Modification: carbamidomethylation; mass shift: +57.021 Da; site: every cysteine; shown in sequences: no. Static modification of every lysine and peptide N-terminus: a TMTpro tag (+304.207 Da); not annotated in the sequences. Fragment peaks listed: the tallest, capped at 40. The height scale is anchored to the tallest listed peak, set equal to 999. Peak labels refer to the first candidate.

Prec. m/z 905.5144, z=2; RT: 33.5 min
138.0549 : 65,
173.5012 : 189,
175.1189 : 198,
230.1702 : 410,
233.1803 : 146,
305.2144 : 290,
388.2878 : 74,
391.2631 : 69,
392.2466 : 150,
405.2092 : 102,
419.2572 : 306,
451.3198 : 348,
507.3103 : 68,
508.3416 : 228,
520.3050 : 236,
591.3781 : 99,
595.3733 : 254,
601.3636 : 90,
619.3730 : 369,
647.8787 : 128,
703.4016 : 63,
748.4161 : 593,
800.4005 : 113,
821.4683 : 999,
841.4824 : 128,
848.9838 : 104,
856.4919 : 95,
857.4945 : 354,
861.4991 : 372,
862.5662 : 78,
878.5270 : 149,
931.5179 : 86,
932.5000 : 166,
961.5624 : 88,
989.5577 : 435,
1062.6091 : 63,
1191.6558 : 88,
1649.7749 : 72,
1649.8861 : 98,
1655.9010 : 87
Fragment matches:
451.3198 y_1+
508.3416 y_2+
595.3733 y_3+
821.4683 y_5+
1062.6091 y_7+
1191.6558 y_8+
419.2572 b_1+
520.3050 b_2+
619.3730 b_3+
748.4161 b_4+
861.4991 b_5+
989.5577 b_6+
931.5179 y_6-H2O+
932.5000 y_6-NH3+
601.3636 b_3-H2O+
391.2631 a_1+
591.3781 a_3+
961.5624 a_6+
305.2144 tag ion
Likeliest peptide: NTVELQPESGK (confidence 99%)
Modified residues: only the fixed ones | Error: +0.7 ppm | Intensity explained: 64% | Cleavages seen: 9 of 10 | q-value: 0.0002 | Precursor neutral mass: 1809.014 Da | Order taken from the database: P7-E8

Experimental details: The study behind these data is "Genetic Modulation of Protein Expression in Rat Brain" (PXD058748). In terms of species, the sample is from Rattus norvegicus. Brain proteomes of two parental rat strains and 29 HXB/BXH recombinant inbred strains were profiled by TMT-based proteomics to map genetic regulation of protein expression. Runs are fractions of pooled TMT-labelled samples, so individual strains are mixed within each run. Sample conditions: material: whole brain. The peptides result from digestion with trypsin. Fragmentation by HCD; spectra measured on Orbitrap Fusion.